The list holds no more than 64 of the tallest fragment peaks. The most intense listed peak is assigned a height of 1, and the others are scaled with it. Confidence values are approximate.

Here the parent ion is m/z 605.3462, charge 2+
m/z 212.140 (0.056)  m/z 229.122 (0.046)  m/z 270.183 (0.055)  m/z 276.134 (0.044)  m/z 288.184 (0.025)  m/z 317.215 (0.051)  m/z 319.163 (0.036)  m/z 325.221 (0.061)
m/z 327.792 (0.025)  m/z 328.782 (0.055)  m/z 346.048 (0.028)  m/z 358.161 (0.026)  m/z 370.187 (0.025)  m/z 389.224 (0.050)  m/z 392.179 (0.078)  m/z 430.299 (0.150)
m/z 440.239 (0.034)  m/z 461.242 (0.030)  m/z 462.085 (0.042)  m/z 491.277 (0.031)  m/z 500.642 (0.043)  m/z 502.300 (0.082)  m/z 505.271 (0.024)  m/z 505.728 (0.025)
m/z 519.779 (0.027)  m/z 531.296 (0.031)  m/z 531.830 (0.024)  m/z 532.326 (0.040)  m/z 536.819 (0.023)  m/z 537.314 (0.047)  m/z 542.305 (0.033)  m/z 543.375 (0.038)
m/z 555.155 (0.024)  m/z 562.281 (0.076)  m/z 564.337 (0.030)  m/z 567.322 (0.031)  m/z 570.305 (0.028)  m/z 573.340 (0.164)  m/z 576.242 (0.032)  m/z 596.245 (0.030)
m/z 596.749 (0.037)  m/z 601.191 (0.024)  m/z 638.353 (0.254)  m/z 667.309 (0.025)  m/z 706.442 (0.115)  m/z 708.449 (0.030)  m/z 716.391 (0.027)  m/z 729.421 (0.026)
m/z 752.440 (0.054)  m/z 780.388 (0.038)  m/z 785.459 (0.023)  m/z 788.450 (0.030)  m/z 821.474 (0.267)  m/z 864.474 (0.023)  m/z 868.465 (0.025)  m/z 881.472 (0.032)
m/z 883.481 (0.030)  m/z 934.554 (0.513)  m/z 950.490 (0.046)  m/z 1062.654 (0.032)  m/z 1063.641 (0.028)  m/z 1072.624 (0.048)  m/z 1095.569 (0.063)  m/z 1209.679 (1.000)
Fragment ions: y(3) +GLK = 317.215, y(4) +L = 430.299, y(5) +I = 543.375, y(6) +Y = 706.442, y(7) +D = 821.474, y(8) +L = 934.554, y(9) +K = 1062.654, y(9)++ = 531.830, b(2) +M(ox)K = 276.134, b(3) +L = 389.224, b(5) +DY = 667.309, b(6) +I = 780.388, b(8) +LG = 950.490, b(3)-CH4SO = 325.221, b(6)-CH4SO = 716.391, precursor = 1209.679, LDY internal = 392.179
First choice: M(ox)KLDYILGLK
Estimated confidence: 99%
Mass error: -5.0 ppm | Cleavages seen: 8 of 9 | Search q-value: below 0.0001 | Protein match: Small ribosomal subunit protein uS4 (RPS9, A6QLG5)

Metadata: Taxonomy: Bos taurus. The sample: strain: Holstein (donor dams); material: pooled embryos; setting: developed in vivo; time: blastocyst. Digested with trypsin. The instrument was timsTOF Pro.